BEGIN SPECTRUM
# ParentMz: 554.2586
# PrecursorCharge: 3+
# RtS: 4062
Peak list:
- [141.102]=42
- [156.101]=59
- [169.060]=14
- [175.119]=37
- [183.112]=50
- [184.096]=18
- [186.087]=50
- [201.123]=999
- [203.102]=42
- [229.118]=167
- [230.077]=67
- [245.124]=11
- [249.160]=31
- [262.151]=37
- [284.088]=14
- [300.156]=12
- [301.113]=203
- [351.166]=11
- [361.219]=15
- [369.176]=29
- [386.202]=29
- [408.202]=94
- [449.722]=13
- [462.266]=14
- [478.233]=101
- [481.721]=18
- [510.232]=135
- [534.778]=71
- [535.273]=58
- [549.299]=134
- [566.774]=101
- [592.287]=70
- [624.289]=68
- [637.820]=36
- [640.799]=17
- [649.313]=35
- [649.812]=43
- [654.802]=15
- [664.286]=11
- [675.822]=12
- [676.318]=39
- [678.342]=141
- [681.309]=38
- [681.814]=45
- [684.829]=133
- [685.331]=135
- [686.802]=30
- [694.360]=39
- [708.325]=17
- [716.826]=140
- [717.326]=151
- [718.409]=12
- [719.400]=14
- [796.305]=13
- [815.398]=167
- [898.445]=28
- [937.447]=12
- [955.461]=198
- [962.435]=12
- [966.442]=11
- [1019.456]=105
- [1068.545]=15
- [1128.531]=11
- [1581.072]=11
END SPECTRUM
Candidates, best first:
  DIANDIGM[Oxidation]HESTVSR 99%
Formula: C66H109N21O27S
Calculated mass: 1659.7522 Da
Intensity explained: 84%
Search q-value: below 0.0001
Explained peaks: 175.119 y1 +R, 262.151 y2 +S, 361.219 y3 +V, 462.266 y4 +T, 549.299 y5 +S, 678.342 y6 +E, 815.398 y7 +H, 408.202 y7^2, 962.435 y8 +M[Oxidation], 481.721 y8^2, 1019.456 y9 +G, 510.232 y9^2, 566.774 y10^2 +I, 624.289 y11^2 +D, 681.309 y12^2 +N, 716.826 y13^2 +A, 229.118 b2 +DI, 300.156 b3 +A, 245.124 y2-NH3, 449.722 y8-CH4SO^2, 955.461 y9-CH4SO, 478.233 y9-CH4SO^2, 1068.545 y10-CH4SO, 534.778 y10-CH4SO^2, 592.287 y11-CH4SO^2, 649.313 y12-CH4SO^2, 684.829 y13-CH4SO^2, 201.123 a2, 186.087 int(AN), 230.077 int(ND), 301.113 int(AND), 649.812 y12-CH4SO^2 iso1, 681.814 y12^2 iso1, 685.331 y13-CH4SO^2 iso1, 717.326 y13^2 iso1

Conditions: Experimental condition: organism: Bdellovibrio bacteriovorus; material: cells; extract: whole cell extract; method: Q Exactive, HCD, 120 min gradient. Proteolysis was carried out with trypsin. Precursor fragmentation: HCD.